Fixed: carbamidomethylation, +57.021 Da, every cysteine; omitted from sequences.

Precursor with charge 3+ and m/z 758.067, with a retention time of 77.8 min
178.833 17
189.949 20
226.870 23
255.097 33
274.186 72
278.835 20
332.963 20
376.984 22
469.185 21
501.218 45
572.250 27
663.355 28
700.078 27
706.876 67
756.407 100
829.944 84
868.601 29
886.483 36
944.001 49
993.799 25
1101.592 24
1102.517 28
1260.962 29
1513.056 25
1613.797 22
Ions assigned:
  274.186 y2
  663.355 y12++
  706.876 y13++
  756.407 y14++
  829.944 y15++
  886.483 y16++
  944.001 y17++
  501.218 b4
  255.097 b2-H2O
Putative peptide: (+42.01)-TELDLFVSPLGRVEGDLDVR
Conf.: probable
Lower-ranked matches: none in contention
Chemical formula: C100H162N26O34; Cleavages seen: 7 of 19; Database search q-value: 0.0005; Species: Mycolicibacterium smegmatis; Order not fixed by the main ion series: T1-L3, P9-D18, V19-R20

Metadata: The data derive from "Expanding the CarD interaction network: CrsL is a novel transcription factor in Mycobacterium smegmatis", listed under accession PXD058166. Sample organism: Mycolicibacterium smegmatis. Recorded for this sample: material: cells; genotype: CarD-FLAG; treatment: anhydrotetracycline induction; dose: 1 ng/mL anhydrotetracycline; time: stationary phase (24 h); medium: Middlebrook 7H9 with 0.2% glycerol and 0.05% Tween 80; extract: anti-FLAG immunoprecipitation eluate. Digestion: trypsin. These are HCD spectra acquired on Orbitrap Fusion Lumos.